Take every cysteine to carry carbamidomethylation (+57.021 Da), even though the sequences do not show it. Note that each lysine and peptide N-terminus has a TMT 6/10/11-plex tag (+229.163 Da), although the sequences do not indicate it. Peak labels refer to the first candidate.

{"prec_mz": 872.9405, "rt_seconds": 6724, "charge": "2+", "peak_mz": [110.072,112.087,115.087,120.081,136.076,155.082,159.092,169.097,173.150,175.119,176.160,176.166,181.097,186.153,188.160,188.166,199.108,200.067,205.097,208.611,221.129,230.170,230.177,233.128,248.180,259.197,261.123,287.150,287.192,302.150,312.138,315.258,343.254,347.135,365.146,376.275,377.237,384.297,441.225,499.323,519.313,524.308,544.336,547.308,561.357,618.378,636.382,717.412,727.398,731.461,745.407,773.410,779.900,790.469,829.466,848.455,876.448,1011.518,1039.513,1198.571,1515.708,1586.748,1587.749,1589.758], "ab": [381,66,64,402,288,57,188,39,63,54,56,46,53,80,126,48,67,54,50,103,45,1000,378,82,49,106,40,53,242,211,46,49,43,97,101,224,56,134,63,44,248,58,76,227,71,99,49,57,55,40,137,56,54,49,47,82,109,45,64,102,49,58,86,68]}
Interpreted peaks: [(112.087, "R-NH3 immonium"), (120.081, "F immonium"), (136.076, "Y immonium"), (159.092, "W immonium"), (205.097, "y1"), (230.170, "cleaved tag"), (259.197, "a1"), (287.192, "b1"), (302.150, "y2"), (441.225, "y3-NH3"), (519.313, "a3"), (547.308, "b3"), (717.412, "a5"), (727.398, "b5-H2O"), (745.407, "b5"), (848.455, "a6"), (876.448, "b6"), (1011.518, "a7"), (1039.513, "b7"), (1198.571, "y9")]
Candidate: GPYPTMYTFRPW - 99%
Modifications: only the fixed ones | Calculated mass: 1743.8646 Da | Matched intensity: 51% | Protein: Methylmalonyl-CoA mutase, mitochondrial (MMUT, P22033) | Taxon: Homo sapiens | Neutral mass: 1743.866 Da | Specificity: one end was not made by the enzyme

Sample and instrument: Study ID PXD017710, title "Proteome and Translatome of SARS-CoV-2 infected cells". Derived from Homo sapiens. For digestion, trypsin was used. The fragmentation method was HCD, and the measurements were made on Q Exactive HF.